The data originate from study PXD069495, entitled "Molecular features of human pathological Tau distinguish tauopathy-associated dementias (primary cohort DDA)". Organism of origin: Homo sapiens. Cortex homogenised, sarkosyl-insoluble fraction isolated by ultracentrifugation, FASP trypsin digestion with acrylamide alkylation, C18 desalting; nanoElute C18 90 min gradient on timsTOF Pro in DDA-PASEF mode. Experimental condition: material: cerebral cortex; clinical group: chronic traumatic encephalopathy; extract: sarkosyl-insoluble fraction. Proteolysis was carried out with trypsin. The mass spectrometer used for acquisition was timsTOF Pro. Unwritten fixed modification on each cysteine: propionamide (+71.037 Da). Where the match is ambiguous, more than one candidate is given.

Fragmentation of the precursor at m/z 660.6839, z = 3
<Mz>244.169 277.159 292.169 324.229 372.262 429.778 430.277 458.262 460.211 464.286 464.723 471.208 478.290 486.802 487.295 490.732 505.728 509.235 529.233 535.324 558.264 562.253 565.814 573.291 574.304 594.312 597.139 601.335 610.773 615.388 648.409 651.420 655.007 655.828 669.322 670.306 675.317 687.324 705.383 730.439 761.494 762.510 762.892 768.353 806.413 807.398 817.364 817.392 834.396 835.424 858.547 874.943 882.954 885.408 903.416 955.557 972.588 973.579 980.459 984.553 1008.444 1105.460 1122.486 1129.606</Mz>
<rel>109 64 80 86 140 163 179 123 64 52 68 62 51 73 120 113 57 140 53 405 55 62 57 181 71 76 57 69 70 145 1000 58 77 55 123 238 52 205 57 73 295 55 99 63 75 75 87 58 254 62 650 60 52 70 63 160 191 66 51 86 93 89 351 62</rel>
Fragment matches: 244.17 -> y2 +PK, 372.26 -> y3 +K, 535.32 -> y4 +Y, 648.41 -> y5 +I, 761.49 -> y6 +I, 858.55 -> y7 +P, 429.78 -> y7(2+), 972.59 -> y8 +N, 486.80 -> y8(2+), 882.95 -> y14(2+), 458.26 -> b4, 573.29 -> b5 +D, 687.32 -> b6 +N, 834.40 -> b7 +F, 1008.44 -> b8 +C, 1122.49 -> b9 +N, 955.56 -> y8-NH3, 478.29 -> y8-NH3(2+), 1129.61 -> y9-NH3, 669.32 -> b6-H2O, 670.31 -> b6-NH3, 817.36 -> b7-NH3, 1105.46 -> b9-NH3, 655.01 -> prec-NH3(3+), 292.17 -> internal YK, 324.23 -> internal PII, 487.30 -> internal PIIY, 615.39 -> internal PIIYK, 430.28 -> y7(2+) isotope
Peptide: SKELDNFCNPIIYKPK 99%
Modifications: only the fixed ones | Precursor error: +5.7 ppm | Bond coverage: 12 of 15 | Taxon: Homo sapiens | Stretches of unproven order: S1-K2, E3-L4, P15-K16